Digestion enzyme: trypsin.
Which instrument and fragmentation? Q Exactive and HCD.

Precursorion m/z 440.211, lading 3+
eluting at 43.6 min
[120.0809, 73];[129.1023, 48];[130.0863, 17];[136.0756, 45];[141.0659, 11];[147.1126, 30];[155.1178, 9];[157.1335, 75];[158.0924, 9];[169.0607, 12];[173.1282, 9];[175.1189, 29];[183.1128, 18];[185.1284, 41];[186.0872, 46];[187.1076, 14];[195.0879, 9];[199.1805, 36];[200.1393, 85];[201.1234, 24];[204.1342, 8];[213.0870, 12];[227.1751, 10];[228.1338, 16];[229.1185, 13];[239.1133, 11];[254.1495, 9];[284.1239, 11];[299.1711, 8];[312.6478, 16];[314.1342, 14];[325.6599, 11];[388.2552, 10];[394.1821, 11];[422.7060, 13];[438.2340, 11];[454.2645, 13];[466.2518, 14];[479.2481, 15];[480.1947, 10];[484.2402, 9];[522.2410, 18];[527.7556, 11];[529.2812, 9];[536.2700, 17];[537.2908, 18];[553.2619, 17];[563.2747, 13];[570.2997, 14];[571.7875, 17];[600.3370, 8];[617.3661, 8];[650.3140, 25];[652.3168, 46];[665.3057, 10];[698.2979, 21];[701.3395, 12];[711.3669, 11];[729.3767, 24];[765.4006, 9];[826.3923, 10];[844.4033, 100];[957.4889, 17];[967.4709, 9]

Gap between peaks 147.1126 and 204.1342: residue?
The spacing of 57.0216 matches glycine (G), whose residue mass is 57.0215.

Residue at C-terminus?
Lysine (K).

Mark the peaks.
y1 147.11
y2 204.13
y4 438.23
y5 553.26
y6 650.31
y6²⁺ 325.66
b5 394.18
b6 522.24
y1-H2O 129.10
y1-NH3 130.09
y2-NH3 187.11
int(PDA) 284.12
Imm-F 120.08
Imm-Y 136.08

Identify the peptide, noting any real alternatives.
GAHGAQFPDAYGK (prob. 99%)

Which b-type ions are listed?
b5 and b6.

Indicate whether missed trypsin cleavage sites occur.
No site was missed.

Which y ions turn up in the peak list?
y1, y2, y4, y5 and y6.

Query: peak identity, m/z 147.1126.
What appears at m/z 147.1126 is y1, namely the last residue (K), charge 1+.